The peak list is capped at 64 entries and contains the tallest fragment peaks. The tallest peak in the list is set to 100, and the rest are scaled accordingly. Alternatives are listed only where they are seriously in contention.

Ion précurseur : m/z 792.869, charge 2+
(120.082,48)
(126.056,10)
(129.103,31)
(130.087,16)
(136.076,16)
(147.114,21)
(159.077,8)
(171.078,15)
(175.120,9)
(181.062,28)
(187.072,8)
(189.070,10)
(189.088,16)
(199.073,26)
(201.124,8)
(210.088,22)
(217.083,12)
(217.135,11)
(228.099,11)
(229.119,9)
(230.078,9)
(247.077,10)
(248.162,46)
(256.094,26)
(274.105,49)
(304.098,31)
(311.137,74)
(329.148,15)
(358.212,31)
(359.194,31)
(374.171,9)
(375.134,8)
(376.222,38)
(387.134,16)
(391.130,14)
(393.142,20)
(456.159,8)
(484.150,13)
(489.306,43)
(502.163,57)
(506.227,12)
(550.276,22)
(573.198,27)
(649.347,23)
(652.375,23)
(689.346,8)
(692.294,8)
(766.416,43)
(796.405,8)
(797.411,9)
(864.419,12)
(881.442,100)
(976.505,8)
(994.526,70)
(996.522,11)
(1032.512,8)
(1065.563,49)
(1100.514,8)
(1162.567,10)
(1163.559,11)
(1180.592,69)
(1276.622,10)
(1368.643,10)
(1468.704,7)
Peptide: ESGMDALDNYLQTK - 99%
Modifications: none
Chemical formula: C66H105N17O26S
Calculated mass: 1583.7137 Da
Bond coverage: 12 of 13
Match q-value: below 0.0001
Interpreted peaks: 129.103 -> y(1)-H2O, 130.087 -> y(1)-NH3, 136.076 -> imm Y, 147.114 -> y(1), 159.077 -> internal DA-CO, 187.072 -> internal DA, 189.070 -> internal GM, 189.088 -> a(2), 199.073 -> b(2)-H2O, 201.124 -> internal LD-CO, 217.083 -> b(2), 229.119 -> internal LD, 230.078 -> internal DN, 247.077 -> internal MD, 248.162 -> y(2), 256.094 -> b(3)-H2O, 274.105 -> b(3), 304.098 -> internal GMD, 358.212 -> y(3)-H2O, 359.194 -> y(3)-NH3, 375.134 -> internal GMDA, 376.222 -> y(3), 387.134 -> b(4)-H2O, 391.130 -> internal SGMD, 393.142 -> internal DNY, 489.306 -> y(4), 502.163 -> b(5)-H2O, 506.227 -> internal LDNY, 573.198 -> b(6)-H2O, 652.375 -> y(5), 766.416 -> y(6), 864.419 -> y(7)-NH3, 881.442 -> y(7), 994.526 -> y(8), 1065.563 -> y(9), 1163.559 -> y(10)-NH3, 1180.592 -> y(10), 1368.643 -> y(12)

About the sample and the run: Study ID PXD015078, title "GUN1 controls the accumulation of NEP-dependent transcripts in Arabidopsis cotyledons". Sample origin: Arabidopsis thaliana. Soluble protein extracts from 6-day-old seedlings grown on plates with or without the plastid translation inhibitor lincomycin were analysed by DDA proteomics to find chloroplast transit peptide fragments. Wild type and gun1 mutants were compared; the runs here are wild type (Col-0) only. Recorded for this sample: strain: Col-0; genotype: wild type; material: seedlings (cotyledons); treatment: lincomycin; time: 6 days after sowing; extract: soluble protein fraction. The proteins had been digested by trypsin. For these measurements the instrument was Q Exactive.